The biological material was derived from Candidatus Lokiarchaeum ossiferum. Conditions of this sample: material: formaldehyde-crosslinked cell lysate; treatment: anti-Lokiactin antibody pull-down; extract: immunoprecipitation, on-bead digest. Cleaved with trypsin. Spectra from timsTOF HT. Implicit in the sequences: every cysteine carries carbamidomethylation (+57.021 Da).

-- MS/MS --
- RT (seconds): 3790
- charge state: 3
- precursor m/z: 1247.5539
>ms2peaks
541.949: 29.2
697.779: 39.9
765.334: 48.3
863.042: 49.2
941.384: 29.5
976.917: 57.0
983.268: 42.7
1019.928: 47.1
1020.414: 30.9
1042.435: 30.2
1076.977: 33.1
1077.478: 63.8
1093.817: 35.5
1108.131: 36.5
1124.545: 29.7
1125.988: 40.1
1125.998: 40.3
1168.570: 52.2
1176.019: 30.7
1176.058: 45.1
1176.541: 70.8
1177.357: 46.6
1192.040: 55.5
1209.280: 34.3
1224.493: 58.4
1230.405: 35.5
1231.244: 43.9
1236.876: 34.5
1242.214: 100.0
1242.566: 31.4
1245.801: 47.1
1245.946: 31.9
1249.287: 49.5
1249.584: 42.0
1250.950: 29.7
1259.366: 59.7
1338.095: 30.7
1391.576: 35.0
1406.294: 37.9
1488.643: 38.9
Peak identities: none made
Possible peptides: unassigned
Measured neutral mass: 3739.640 Da